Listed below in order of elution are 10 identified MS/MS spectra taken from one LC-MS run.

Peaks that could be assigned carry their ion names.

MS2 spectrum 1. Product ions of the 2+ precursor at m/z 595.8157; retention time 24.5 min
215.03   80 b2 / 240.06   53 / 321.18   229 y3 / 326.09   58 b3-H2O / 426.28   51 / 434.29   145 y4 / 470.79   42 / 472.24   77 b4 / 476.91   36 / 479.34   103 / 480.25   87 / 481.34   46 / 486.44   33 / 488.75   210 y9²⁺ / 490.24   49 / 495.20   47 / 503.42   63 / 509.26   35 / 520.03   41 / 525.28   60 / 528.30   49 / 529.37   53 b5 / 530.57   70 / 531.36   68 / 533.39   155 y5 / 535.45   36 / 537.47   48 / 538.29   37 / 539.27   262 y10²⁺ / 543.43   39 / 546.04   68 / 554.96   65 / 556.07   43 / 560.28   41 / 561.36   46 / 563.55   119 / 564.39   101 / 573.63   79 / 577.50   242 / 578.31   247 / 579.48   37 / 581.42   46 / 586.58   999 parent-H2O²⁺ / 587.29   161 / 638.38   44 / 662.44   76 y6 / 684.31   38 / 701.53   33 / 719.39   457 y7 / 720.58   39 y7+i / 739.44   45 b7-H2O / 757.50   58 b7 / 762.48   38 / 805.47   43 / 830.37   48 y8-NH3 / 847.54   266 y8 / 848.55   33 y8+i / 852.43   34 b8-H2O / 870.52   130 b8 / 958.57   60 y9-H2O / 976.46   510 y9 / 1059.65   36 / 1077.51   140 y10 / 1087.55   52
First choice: LTEQGEVISSK
Chance of being right: 99%

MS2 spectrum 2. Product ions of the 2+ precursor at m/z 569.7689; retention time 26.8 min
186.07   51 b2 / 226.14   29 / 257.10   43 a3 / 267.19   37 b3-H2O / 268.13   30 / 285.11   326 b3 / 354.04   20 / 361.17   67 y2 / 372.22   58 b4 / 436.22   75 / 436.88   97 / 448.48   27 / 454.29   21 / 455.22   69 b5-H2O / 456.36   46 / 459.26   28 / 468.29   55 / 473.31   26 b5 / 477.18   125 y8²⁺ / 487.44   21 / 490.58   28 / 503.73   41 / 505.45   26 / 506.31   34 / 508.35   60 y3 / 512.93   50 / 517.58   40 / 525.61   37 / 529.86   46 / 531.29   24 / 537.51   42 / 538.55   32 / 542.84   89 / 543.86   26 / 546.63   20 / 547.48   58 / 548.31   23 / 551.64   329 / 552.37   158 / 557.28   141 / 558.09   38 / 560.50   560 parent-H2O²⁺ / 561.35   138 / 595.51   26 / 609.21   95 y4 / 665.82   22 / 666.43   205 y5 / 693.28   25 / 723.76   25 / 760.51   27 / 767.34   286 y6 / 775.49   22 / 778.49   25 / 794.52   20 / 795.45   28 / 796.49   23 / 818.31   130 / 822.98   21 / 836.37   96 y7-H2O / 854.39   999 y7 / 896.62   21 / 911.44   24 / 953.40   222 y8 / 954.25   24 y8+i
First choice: NAVSTGTM(ox)WR
Chance of being right: 99%

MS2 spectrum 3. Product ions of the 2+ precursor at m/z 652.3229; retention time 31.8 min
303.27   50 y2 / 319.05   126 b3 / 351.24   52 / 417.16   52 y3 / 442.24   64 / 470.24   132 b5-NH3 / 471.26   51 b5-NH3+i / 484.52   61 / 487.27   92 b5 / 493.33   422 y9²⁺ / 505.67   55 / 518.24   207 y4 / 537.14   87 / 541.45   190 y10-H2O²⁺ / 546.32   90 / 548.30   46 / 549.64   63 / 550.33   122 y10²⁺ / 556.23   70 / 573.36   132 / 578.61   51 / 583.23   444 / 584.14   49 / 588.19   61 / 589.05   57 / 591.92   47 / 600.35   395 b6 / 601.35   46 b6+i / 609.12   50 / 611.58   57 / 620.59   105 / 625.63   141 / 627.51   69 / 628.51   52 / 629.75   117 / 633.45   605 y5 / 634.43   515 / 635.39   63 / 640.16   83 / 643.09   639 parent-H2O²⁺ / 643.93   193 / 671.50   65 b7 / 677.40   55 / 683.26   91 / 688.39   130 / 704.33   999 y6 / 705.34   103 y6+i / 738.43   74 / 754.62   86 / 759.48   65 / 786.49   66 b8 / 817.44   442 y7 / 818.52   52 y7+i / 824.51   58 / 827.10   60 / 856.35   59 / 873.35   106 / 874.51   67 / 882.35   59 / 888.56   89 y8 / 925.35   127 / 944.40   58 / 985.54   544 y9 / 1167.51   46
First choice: FGNPAIADTNQR
Chance of being right: 99%

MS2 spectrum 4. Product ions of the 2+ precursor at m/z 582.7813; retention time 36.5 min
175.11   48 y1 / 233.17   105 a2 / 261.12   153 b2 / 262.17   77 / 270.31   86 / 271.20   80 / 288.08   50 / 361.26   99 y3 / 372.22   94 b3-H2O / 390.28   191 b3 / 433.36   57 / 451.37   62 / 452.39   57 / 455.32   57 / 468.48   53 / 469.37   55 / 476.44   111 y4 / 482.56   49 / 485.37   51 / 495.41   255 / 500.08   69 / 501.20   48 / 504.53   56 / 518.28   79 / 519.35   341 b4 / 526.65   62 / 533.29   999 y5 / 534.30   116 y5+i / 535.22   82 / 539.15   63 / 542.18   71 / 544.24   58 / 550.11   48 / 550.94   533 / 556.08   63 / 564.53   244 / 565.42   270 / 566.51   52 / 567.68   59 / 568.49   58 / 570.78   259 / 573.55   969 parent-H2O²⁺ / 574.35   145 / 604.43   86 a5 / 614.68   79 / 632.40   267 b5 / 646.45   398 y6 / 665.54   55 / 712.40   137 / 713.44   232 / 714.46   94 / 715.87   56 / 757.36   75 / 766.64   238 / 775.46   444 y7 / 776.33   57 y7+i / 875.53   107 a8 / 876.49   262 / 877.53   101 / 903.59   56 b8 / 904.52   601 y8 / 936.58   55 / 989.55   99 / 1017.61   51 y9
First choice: M(ox)LEEIGDVSR
Chance of being right: 99%

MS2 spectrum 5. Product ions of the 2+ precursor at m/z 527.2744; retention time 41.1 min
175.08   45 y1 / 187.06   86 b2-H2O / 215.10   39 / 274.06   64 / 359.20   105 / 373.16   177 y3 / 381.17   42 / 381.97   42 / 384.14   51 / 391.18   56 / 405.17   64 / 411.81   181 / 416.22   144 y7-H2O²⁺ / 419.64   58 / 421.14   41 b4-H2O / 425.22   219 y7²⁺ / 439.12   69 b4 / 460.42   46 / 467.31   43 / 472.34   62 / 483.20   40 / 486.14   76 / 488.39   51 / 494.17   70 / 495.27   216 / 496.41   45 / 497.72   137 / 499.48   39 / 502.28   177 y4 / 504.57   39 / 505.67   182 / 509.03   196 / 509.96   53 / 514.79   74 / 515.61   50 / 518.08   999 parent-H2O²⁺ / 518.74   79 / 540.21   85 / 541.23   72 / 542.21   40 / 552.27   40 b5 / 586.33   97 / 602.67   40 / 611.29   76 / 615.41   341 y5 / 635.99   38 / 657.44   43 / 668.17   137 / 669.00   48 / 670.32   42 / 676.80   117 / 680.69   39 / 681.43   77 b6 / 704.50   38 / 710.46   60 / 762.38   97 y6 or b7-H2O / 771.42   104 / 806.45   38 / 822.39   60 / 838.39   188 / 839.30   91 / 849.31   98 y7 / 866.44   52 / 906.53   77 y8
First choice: FGSM(ox)LEVVR
Chance of being right: 99%

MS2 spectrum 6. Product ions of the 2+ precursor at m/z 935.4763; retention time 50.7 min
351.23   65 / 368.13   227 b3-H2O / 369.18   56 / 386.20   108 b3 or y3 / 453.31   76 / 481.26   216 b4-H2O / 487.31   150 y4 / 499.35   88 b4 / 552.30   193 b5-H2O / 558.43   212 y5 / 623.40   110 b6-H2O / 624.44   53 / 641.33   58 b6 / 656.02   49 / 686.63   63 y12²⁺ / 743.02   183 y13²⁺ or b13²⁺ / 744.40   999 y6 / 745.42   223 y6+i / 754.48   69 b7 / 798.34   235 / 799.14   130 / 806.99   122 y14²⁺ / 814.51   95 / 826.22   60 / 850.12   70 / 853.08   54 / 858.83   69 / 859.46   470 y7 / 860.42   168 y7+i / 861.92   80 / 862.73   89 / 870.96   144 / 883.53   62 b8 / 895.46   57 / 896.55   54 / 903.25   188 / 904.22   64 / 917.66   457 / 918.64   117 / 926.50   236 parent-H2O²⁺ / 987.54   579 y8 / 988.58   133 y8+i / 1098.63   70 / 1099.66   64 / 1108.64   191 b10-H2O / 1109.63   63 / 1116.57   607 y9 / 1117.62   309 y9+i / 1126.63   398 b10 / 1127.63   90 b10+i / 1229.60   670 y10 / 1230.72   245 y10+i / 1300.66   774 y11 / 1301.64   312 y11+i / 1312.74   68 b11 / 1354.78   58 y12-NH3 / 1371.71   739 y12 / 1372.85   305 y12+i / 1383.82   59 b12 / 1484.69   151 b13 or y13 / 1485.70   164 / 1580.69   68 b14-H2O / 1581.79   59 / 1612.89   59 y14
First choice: QEQIAALEKDWATNPR
Chance of being right: 99%

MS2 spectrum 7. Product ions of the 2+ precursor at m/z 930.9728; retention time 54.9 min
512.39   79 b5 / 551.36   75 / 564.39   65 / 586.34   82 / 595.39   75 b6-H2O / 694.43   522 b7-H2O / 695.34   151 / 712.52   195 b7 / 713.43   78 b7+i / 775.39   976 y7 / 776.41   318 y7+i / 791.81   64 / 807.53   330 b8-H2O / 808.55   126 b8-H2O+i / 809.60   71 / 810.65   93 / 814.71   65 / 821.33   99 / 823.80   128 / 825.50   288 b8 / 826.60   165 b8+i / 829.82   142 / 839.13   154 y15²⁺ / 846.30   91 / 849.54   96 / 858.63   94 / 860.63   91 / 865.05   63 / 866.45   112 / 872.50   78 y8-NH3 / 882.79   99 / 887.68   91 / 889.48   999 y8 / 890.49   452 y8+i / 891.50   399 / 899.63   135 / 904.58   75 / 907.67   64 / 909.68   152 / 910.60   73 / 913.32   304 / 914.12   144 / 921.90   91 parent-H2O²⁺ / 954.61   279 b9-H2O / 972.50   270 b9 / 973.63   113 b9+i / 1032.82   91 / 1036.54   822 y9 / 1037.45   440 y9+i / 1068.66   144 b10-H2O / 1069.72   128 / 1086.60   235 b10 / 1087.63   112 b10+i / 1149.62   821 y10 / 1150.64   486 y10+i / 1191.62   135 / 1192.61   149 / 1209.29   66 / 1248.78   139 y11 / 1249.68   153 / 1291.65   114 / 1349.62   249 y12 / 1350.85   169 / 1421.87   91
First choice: AIQQATVLFNPDTGETR
Chance of being right: 90%

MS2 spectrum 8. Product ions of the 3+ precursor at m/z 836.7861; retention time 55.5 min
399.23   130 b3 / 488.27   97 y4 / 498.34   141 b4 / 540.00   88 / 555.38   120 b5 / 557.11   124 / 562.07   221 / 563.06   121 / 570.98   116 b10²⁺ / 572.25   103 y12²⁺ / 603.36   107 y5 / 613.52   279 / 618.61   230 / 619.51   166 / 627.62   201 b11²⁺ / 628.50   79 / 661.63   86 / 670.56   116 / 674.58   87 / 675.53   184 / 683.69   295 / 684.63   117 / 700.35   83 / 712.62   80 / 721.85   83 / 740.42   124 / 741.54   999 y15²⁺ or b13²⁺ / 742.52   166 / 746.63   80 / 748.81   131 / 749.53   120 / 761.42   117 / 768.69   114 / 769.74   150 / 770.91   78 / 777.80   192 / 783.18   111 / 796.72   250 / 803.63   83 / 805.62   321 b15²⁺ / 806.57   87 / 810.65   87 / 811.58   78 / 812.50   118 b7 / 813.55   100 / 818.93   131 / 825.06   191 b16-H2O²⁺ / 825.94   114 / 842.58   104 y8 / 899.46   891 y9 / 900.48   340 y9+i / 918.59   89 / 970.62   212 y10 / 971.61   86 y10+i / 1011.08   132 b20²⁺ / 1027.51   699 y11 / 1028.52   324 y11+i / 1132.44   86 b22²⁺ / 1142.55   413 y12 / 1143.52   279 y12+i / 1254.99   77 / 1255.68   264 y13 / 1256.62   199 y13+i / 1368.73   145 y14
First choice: RIEVGKENTIIIDGAGPAADIEAR
Chance of being right: 99%

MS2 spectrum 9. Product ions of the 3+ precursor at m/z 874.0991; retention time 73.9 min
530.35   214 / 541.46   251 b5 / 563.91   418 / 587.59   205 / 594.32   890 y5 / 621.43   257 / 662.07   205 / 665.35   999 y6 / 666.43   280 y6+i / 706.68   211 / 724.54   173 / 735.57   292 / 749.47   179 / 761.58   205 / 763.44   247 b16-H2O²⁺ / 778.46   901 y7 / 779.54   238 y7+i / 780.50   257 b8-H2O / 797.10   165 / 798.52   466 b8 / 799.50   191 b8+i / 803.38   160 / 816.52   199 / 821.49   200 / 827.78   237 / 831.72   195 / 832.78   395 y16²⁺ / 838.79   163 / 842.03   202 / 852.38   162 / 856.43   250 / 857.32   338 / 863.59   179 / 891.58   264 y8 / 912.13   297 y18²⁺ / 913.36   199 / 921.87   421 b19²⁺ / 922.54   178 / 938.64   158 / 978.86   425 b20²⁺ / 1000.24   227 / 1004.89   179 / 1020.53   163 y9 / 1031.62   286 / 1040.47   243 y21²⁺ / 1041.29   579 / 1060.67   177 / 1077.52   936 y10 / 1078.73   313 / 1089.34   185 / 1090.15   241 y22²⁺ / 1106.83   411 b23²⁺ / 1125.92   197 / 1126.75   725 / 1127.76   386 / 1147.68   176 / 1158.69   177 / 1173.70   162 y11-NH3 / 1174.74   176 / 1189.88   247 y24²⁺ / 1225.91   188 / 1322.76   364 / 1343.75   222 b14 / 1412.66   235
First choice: EIAQVGSISANSDASIGEIIANAM(ox)DK
Chance of being right: 90%

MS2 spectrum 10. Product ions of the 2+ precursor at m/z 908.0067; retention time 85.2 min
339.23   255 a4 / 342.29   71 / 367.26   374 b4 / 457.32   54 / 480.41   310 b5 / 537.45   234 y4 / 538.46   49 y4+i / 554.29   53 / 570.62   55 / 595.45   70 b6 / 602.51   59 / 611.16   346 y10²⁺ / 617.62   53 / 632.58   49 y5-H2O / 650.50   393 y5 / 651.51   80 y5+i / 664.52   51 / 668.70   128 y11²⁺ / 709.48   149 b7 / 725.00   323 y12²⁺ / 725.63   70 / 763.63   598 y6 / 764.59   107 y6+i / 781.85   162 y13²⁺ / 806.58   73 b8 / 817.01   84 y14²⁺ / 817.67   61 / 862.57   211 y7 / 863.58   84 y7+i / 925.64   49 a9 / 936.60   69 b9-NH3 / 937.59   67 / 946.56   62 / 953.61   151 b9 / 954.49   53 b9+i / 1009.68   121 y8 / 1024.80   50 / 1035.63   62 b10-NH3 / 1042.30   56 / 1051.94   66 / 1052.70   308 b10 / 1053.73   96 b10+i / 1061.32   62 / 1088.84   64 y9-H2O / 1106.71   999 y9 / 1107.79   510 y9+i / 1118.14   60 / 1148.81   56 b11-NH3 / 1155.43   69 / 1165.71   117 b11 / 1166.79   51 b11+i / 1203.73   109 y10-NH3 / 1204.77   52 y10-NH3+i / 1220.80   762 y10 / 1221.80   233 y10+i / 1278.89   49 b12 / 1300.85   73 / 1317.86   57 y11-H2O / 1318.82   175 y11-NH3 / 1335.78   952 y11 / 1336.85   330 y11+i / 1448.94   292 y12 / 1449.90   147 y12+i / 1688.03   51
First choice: (pyro)-QAALLDNPFVLLFDKK
Chance of being right: 99%

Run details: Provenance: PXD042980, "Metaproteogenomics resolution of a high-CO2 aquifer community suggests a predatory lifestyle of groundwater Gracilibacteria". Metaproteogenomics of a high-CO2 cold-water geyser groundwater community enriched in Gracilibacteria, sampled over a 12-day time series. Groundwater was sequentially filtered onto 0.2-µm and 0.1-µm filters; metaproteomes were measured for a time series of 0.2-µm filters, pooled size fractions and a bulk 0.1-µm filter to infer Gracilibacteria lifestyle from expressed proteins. The sample: organism: groundwater microbial community; material: filtered groundwater biomass; setting: high-CO2 cold-water geyser groundwater; extract: SDS protein extract, in-gel tryptic digest. Peptides were generated by digestion with trypsin. MS/MS on LTQ Orbitrap Elite, fragmentation by CID. Low-resolution MS/MS; allow 0.5 m/z on fragment masses.